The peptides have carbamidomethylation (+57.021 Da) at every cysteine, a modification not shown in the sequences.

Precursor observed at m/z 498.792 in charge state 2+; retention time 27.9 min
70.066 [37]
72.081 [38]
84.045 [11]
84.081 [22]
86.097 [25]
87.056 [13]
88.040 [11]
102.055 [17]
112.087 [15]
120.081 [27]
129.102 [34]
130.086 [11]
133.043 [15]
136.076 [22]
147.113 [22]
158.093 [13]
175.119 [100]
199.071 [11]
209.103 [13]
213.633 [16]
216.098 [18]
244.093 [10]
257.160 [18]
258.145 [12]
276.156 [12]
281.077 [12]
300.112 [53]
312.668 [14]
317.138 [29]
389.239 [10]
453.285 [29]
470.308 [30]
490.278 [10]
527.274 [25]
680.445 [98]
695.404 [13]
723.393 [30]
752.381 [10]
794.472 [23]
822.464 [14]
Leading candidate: CRPLPVVR
Confidence: 98%
Alternatives: n/a
Mods: only the fixed ones; Formula: C43H77N15O10S; Theoretical neutral mass: 995.5699 Da; Share of listed intensity explained: 67%; Neutral mass: 995.569 Da
Fragment matches:
mz,ion
70.066,immonium P
72.081,immonium V
86.097,immonium L/I
112.087,immonium R-NH3
133.043,a1
158.093,y1-NH3
175.119,y1
257.160,y2-NH3
300.112,b2-NH3
312.668,b5 2+
317.138,b2
453.285,y4-NH3
470.308,y4
490.278,prec-NH3 2+
527.274,b4
680.445,y6
695.404,a6
723.393,b6
794.472,a7
822.464,b7

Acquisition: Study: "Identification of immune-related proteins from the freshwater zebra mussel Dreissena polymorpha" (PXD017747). The origin of the sample is Dreissena polymorpha. Cleavage enzyme: trypsin. MS/MS acquired on Q Exactive HF.